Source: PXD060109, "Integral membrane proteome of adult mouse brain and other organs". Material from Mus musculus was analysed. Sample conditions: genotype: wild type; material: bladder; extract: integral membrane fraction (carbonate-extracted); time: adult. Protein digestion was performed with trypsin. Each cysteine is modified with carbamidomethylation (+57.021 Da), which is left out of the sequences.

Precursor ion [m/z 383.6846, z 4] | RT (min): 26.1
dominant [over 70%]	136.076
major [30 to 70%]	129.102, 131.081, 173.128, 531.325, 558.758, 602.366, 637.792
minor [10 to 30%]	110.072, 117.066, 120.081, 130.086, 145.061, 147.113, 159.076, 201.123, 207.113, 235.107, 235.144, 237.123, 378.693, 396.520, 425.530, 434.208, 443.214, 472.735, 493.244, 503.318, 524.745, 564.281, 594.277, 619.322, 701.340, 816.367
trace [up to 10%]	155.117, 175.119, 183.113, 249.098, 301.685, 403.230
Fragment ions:
- y10++, 558.758
- y1-H2O, 129.102
- y12++, 637.792
- a2, 117.066
- y11++, 594.277
- y1, 147.113
- y1-NH3, 130.086
- b2, 145.061
- y5, 564.281
- y12+++, 425.530
- y4, 493.244
- y7, 816.367
- y6, 701.340
- H immonium, 110.072
- y11+++, 396.520
- y8++, 472.735
Top hit: GSLSAGDKDHACSVK
Reliability: 0.99
PTMs: only the fixed ones | Molecular formula: C61H102N20O24S | Monoisotopic mass: 1530.7097 Da | Precursor error: -0.2 ppm | Bonds covered: 10 of 14 | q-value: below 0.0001 | Protein: Prostacyclin synthase (Ptgis, O35074) | Species: Mus musculus | Precursor neutral mass: 1530.709 Da | Stretches of unproven order: G1-S2, G6-D7, C12-V14